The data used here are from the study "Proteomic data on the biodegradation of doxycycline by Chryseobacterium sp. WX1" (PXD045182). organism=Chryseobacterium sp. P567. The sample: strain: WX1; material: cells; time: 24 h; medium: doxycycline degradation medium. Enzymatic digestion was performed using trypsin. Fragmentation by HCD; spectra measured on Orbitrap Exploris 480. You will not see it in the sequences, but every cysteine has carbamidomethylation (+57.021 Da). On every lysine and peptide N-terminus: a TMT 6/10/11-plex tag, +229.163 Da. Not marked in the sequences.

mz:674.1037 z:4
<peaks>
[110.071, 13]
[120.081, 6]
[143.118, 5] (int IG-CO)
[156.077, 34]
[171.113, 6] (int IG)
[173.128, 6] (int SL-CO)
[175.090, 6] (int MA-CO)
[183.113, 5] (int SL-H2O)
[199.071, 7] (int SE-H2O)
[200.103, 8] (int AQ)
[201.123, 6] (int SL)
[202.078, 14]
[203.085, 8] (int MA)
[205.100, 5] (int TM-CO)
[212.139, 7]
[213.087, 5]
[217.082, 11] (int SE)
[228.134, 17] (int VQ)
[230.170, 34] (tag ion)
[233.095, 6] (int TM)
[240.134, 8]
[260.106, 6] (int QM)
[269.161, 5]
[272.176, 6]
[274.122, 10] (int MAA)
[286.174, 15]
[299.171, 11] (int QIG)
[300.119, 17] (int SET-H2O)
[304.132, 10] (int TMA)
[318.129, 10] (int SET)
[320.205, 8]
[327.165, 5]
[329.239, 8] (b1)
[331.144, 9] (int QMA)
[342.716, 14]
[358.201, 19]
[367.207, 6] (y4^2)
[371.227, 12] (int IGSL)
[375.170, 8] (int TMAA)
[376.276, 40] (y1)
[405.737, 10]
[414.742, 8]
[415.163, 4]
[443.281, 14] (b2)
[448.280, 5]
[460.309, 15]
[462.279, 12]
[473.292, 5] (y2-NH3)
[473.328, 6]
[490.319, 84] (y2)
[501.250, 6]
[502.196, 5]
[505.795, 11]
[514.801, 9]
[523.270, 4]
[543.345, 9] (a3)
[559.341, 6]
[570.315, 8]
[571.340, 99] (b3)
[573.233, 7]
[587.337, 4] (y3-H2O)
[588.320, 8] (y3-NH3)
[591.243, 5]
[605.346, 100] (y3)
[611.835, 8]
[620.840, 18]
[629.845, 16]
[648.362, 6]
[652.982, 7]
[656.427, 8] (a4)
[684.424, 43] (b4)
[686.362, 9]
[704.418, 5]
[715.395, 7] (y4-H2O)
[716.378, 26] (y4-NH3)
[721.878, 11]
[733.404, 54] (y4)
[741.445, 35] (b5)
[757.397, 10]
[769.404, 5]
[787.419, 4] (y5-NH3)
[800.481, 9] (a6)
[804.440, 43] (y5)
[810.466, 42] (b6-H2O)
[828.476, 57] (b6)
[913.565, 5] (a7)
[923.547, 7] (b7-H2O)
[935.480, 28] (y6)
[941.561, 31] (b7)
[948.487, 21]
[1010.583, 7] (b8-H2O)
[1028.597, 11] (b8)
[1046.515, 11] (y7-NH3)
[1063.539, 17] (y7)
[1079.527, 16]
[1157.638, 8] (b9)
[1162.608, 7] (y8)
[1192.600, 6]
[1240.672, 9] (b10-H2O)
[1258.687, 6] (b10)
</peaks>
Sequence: VNQIGSLSETMAAVQMAQN(+0.98)NK
Match confidence: secure
Modified residues: deamidation on N19
Monoisotopic mass: 2692.3930 Da
Mass error: -2.7 ppm
Matched intensity: 72%
Protein match: Enolase (eno, A0AAD0YXQ1)